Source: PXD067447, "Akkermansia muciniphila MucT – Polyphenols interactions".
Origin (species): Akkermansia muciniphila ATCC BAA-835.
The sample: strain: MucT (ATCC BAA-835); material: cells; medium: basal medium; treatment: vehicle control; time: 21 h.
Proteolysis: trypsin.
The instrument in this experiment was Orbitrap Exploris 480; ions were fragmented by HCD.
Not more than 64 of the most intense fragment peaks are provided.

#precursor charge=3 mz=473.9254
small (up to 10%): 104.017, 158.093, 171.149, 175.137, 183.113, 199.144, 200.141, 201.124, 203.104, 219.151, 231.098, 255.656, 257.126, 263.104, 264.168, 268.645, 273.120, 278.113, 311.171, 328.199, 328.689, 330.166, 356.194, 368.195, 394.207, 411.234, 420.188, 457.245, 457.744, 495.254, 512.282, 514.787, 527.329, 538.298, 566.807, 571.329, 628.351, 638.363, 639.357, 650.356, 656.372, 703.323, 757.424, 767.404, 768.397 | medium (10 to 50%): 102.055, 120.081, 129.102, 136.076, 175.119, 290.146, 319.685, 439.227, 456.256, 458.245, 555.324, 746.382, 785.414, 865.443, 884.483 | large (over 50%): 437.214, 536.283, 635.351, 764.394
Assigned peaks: y1+ = 175.119; y2+ = 290.146; y3+ = 437.214; y4+ = 536.283; y4++ = 268.645; y5+ = 635.351; y6+ = 764.394; y7+ = 865.443; b2+ = 200.141; b5+ = 456.256; b6+ = 555.324; b7+ = 656.372; b7++ = 328.689; b8+ = 785.414; b9+ = 884.483; y1-NH3+ = 158.093; y2-NH3+ = 273.120; y3-NH3+ = 420.188; y6-H2O+ = 746.382; b2-NH3+ = 183.113; b5-NH3+ = 439.227; b6-NH3+ = 538.298; b7-H2O+ = 638.363; b7-H2O++ = 319.685; b8-H2O+ = 767.404; a6+ = 527.329; a8+ = 757.424; internal VV-CO = 171.149; internal VV = 199.144; internal VT = 201.124; internal TE-CO = 203.104; internal TE = 231.098; internal AAN = 257.126; internal FD = 263.104; internal VTE = 330.166; internal AANV = 356.194; imm. E = 102.055; imm. F = 120.081
Top candidate: AKAANVTEVVFDR
Posterior probability: 0.95
PTMs: none
Molecular formula: C62H102N18O20
Calculated mass: 1418.7518 Da
Precursor mass error: +1.8 ppm
Bonds covered: 9 of 12
Protein: Large ribosomal subunit protein uL18 (rplR, B2UQM6)
Measured neutral mass: 1418.754 Da
Order taken from the database: A1-K2, A3-N5